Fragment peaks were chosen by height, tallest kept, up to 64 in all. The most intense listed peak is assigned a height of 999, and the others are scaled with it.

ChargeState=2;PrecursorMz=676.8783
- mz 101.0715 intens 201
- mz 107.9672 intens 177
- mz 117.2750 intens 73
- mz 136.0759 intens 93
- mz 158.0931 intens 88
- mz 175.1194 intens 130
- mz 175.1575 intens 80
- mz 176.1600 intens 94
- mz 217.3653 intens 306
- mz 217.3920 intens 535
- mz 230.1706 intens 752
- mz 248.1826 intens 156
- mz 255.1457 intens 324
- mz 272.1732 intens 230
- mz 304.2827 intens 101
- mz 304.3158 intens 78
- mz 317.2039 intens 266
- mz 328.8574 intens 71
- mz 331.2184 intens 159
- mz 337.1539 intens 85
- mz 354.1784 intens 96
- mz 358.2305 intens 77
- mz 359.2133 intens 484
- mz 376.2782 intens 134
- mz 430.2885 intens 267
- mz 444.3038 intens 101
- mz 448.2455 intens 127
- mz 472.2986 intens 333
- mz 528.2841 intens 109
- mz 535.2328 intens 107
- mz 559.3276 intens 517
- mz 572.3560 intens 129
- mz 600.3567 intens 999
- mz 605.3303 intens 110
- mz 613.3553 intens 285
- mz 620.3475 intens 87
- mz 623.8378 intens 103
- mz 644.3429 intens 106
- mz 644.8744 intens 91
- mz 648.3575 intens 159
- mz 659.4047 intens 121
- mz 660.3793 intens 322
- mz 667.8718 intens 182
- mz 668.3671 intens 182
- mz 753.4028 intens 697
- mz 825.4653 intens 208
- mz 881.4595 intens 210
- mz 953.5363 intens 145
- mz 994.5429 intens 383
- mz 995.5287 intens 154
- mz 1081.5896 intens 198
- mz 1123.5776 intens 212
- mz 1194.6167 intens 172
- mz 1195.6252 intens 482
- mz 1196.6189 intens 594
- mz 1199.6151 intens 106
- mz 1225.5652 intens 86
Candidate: [TMT6plex]-ELQPQQQPR 99%
Modified residues: a TMT 6/10/11-plex tag on the N-terminus | Theoretical neutral mass: 1351.7411 Da | Share of listed intensity explained: 49% | Bonds covered: 7 of 8 | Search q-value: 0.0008 | Observed mass: 1351.742 Da
Marked peaks:
175.1194,y1
272.1732,y2
528.2841,y4
753.4028,y6
881.4595,y7
994.5429,y8
359.2133,b1
472.2986,b2
600.3567,b3
825.4653,b5
953.5363,b6
1081.5896,b7
158.0931,y1-NH3
255.1457,y2-NH3
331.2184,a1
444.3038,a2
572.3560,a3
667.8718,precursor-H2O++
668.3671,precursor-NH3++
354.1784,int. QPQ
101.0715,Q immonium
230.1706,tag ion

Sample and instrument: Source species: Rattus norvegicus. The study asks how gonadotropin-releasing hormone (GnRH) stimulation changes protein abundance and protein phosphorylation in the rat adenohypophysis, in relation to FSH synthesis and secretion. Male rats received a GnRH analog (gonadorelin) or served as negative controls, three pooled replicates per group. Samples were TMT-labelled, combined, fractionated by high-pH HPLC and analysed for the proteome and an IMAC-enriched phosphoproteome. Digestion: trypsin. Fragmentation by HCD; spectra measured on Q Exactive HF.